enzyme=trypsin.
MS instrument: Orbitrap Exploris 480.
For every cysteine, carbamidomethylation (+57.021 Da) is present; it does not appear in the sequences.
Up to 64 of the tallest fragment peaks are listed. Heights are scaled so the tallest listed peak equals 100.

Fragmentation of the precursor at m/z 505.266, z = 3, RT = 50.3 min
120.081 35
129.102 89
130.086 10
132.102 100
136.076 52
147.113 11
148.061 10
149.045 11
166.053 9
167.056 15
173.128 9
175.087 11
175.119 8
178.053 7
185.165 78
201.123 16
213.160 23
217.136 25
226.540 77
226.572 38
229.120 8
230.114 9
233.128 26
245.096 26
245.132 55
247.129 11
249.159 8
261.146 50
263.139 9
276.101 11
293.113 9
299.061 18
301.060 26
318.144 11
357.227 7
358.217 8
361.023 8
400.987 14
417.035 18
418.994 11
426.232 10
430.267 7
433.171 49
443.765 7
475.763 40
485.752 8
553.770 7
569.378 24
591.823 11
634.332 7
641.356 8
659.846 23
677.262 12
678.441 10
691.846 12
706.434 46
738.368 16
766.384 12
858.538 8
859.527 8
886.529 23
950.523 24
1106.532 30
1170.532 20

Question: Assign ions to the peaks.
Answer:
132.102,y1
247.129,y2
213.160,b2
569.378,b5
706.434,b6
950.523,b8
475.763,b8 2+
634.332,b11 2+
691.846,b12 2+
229.120,y2-H2O
886.529,b8-CH4SO
185.165,a2
678.441,a6
318.144,internal PYG
357.227,internal SIR
433.171,internal PYGD
677.262,internal PM[+15.9949]PYGD
136.076,Imm-Y

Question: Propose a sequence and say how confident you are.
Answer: VISIRHPM[+15.9949]PYGDL
Certainty: good, 95%

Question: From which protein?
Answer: GTPase (Ferpe_0985, H9UC52), residues 154 to 166.

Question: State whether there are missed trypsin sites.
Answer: Yes, 1: after R5.

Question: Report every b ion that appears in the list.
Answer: b2, b5, b6, b8, b11 and b12.